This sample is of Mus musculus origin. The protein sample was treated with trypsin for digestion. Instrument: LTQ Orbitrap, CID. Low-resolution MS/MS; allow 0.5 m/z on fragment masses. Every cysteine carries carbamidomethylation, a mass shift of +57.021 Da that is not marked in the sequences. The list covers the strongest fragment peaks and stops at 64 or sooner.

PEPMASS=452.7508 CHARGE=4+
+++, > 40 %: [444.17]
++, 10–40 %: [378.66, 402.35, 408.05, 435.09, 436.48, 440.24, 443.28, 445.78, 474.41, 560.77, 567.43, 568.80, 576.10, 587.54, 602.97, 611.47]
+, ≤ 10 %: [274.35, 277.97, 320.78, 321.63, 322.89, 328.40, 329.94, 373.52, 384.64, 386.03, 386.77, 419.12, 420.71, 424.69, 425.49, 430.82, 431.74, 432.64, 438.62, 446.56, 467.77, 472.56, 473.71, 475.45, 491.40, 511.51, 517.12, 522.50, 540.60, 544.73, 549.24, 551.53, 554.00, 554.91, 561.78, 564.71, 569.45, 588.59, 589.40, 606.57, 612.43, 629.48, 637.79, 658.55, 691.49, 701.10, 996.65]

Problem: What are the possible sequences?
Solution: KDQYHDILHALTVVR
Confidence in the match: 0.99
Runners-up: none

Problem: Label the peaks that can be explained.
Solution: y2+ +VR (274.35) | y3+ +V (373.52) | y4+ +T (474.41) | y5+ +L (587.54) | y6+ +A (658.55) | y9++ +ILH (511.51) | y10++ +D (568.80) | y14+++ (560.77) | b9++ (576.10) | b9+++ (384.64) | b10++ +A (611.47) | b10+++ (408.05) | b11+++ or y8-H2O++ (445.78) | y4+ M+1 (475.45)